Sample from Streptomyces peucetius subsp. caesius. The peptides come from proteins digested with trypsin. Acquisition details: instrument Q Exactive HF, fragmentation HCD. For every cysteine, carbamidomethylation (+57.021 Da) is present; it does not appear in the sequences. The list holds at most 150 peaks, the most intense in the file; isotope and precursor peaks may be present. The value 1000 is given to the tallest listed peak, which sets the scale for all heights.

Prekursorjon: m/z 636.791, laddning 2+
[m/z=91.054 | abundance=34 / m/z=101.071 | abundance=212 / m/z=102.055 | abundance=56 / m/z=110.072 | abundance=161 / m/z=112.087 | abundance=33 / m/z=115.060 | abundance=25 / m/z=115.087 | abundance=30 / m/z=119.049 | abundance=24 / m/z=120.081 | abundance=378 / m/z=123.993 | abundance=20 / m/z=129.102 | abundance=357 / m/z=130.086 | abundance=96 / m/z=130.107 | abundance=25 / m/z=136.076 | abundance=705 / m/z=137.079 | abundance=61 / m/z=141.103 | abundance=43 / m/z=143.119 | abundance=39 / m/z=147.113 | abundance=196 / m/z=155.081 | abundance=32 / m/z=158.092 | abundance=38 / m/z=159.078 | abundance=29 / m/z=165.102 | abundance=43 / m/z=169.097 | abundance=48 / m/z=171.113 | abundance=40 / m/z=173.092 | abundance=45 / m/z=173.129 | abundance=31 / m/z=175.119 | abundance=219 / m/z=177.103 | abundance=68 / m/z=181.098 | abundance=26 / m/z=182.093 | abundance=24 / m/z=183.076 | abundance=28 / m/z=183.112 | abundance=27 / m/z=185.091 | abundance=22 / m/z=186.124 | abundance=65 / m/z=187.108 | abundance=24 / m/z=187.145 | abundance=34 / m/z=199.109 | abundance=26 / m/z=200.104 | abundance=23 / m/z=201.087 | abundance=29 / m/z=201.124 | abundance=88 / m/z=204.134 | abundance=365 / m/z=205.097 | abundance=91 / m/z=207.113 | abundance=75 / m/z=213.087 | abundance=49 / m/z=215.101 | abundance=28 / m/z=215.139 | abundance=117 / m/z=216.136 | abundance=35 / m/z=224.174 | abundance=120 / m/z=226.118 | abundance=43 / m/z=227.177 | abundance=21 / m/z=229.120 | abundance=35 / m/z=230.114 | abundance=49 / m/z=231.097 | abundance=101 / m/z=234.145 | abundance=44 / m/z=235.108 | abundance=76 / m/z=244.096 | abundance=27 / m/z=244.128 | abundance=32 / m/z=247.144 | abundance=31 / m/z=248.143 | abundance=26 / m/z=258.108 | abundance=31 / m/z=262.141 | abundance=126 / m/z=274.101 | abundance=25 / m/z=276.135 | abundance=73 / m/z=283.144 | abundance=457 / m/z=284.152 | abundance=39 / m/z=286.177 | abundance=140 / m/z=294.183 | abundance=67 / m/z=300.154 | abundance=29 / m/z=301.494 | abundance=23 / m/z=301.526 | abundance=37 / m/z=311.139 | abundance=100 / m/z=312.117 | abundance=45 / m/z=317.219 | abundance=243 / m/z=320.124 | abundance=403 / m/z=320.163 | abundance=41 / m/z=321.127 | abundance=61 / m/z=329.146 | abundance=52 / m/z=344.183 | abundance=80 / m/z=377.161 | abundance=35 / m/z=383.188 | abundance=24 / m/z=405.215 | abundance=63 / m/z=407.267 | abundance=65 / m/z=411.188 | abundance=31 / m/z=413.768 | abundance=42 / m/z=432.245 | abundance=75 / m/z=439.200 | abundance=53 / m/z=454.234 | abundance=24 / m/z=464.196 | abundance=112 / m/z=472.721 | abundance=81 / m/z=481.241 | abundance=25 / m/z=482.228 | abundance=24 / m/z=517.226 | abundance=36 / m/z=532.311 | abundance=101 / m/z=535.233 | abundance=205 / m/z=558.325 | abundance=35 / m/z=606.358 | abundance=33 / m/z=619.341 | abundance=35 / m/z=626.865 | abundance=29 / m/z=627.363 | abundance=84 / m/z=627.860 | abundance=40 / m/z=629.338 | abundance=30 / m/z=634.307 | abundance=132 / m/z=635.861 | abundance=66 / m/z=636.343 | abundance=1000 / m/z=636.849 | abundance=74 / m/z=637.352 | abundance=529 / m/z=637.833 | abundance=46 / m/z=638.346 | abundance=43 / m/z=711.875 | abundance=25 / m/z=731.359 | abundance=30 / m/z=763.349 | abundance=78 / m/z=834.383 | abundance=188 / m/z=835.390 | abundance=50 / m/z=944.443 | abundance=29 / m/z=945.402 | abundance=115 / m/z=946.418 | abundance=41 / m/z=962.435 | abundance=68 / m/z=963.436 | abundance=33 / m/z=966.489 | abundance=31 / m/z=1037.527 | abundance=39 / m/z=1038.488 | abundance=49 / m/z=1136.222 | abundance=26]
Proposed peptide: YFQAEVASDDK (confidence 99%)
Formula: C56H81N13O21 | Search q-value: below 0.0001 | Source protein: Inosine-5'-monophosphate dehydrogenase (guaB, A0ABY6IA49) | Protein positions: 413-423 | Organism: Streptomyces peucetius | Measured neutral mass: 1271.567 Da
What each peak is: 101.07 is imm Q, 102.06 is imm E, 120.08 is imm F, 129.10 is y1-H2O, 130.09 is y1-NH3, 130.11 is y1-H2O iso1, 136.08 is imm Y, 137.08 is imm Y iso1, 147.11 is y1, 244.13 is y2-H2O, 262.14 is y2, 274.10 is int ASD, 283.14 is a2, 300.15 is int AEV, 311.14 is b2, 329.15 is int QAE, 377.16 is y3, 439.20 is b3, 464.20 is y4, 472.72 is y9-H2O++, 517.23 is y5-H2O, 535.23 is y5, 634.31 is y6, 763.35 is y7, 834.38 is y8, 835.39 is y8 iso1, 944.44 is y9-H2O, 945.40 is y9-NH3, 962.44 is y9, 963.44 is y9 iso1